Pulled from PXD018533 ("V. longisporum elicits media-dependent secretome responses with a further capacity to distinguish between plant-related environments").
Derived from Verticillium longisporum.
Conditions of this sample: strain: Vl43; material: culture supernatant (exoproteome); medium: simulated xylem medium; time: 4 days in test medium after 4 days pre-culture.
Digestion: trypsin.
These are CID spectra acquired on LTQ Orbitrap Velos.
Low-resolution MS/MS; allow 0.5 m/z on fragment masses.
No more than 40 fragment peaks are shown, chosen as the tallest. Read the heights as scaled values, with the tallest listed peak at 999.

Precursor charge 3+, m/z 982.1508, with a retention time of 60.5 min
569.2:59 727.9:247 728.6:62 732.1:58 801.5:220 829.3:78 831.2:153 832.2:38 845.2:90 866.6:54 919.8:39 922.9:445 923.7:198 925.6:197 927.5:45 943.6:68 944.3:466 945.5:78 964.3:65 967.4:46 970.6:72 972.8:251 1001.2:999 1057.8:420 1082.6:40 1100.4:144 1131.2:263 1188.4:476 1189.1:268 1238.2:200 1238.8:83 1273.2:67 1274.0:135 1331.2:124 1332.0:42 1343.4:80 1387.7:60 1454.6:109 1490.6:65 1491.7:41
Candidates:
- AVIDAVDFLGVNEFPYYENDKGNNIK, 90%
Modifications: none
Chemical formula: C134H198N32O43
Monoisotopic mass: 2943.4291 Da
Error: +0.5 ppm
Cleavages seen: 12 of 25
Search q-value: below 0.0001
Neutral mass: 2943.431 Da
Interpreted peaks: b6 569.2, y12 2+ 727.9, y13 2+ 801.5, b8 831.2, b8 M+1 832.2, y15 2+ 922.9, y24 3+ 925.6, b9 944.3, b9 M+1 945.5, y16 2+ 972.8, b10 or y17 2+ 1001.2, y18 2+ 1057.8, b11 1100.4, y19 2+ 1131.2, y20 2+ 1188.4, y21 2+ 1238.2, y22 2+ 1274.0, y23 2+ 1331.2, b13 or b24 2+ 1343.4, y24 2+ 1387.7, y12 1454.6, b14 1490.6, b14 M+1 1491.7